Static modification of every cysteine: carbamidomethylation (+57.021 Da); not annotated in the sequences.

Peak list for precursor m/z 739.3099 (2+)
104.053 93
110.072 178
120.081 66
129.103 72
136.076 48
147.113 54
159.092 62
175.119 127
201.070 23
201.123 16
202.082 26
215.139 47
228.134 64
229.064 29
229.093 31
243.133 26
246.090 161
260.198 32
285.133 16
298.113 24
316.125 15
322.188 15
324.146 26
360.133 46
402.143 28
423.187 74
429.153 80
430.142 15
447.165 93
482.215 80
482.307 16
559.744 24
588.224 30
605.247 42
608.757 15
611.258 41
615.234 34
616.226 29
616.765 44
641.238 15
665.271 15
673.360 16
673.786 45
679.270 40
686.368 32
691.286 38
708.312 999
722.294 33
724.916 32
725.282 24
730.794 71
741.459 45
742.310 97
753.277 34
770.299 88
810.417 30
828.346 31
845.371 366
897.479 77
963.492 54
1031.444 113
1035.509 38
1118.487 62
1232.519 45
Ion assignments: 175.119: y1, 322.188: y2, 482.215: y3, 611.258: y4, 708.312: y5, 845.371: y6, 423.187: y6(2+), 1031.444: y7, 1118.487: y8, 559.744: y8(2+), 1232.519: y9, 616.765: y9(2+), 673.786: y10(2+), 246.090: b2, 360.133: b3, 447.165: b4, 770.299: b6, 691.286: y5-NH3, 828.346: y6-NH3, 665.271: y10-NH3(2+), 229.064: b2-NH3, 429.153: b4-H2O, 430.142: b4-NH3, 615.234: b5-H2O, 616.226: b5-NH3, 753.277: b6-NH3, 742.310: a6, 730.794: prec-NH3(2+), 202.082: NS internal, 229.093: NN internal, 298.113: NNS-H2O internal, 316.125: NNS internal, 324.146: WH internal, 104.053: imm. M, 110.072: imm. H, 120.081: imm. F, 159.092: imm. W
Peptide: MNNSWHPECFR, confident, 99%
Chemical formula: C63H88N20O18S2
From protein: LIM and senescent cell antigen-like-containing domain protein 1 (LIMS1, P48059)
Location: 86-96
Species: Homo sapiens
Measured neutral mass: 1476.605 Da

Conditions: Material from Homo sapiens was analysed. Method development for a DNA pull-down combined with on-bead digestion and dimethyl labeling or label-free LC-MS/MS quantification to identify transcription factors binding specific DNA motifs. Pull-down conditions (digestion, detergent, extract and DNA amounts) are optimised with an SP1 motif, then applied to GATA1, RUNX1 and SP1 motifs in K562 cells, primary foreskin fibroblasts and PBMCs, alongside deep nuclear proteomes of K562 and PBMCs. The sample: material: peripheral blood mononuclear cell nuclear extract; treatment: none (nuclear proteome); extract: nuclear extract, FASP digest; method: label-free, SAX fractionation; fraction: SAX pH 11. Peptide fragmentation: HCD.